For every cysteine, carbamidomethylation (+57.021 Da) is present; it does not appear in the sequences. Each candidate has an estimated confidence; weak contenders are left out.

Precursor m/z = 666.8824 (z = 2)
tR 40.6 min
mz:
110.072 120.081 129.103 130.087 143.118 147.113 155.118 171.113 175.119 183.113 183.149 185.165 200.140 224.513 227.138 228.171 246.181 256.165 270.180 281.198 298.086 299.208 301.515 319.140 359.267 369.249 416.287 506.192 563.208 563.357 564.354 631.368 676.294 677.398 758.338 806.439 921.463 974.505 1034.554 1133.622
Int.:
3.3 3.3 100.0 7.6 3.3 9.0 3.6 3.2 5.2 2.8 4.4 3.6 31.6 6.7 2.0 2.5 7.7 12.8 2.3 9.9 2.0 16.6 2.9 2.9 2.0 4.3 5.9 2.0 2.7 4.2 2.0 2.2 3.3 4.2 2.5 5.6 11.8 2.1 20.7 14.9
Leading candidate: AKVLDENFGIVK
Estimated confidence: confident
Next best: n/a
Molecular formula: C61H101N15O18 | Calculated mass: 1331.7449 Da | Precursor mass error: +4.0 ppm | Intensity explained: 82% | Source protein: Type I glyceraldehyde-3-phosphate dehydrogenase (gap, A0ABY6I3E6) | Taxon: Streptomyces peucetius | Cleavage: one end was not made by the enzyme
Fragment annotation:
F immonium 120.08
y_1-18 129.10
y_1-17 130.09
GI-28 internal 143.12
y_1 147.11
GI internal 171.11
b_2-17 183.11
b_2 200.14
y_2-18 228.17
y_2 246.18
GIV internal 270.18
b_3-18 281.20
b_3 299.21
NFG internal 319.14
y_3 359.27
y_4 416.29
DENF internal 506.19
y_5 563.36
y_11^2 631.37
y_6 677.40
y_7 806.44
y_8 921.46
b_9 974.51
y_9 1034.55
y_10 1133.62

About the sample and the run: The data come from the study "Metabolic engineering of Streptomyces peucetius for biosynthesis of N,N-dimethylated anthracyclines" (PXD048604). Source species: Streptomyces peucetius subsp. caesius. The proteins underwent trypsin digestion. Spectra were acquired by HCD fragmentation; the instrument was Q Exactive HF.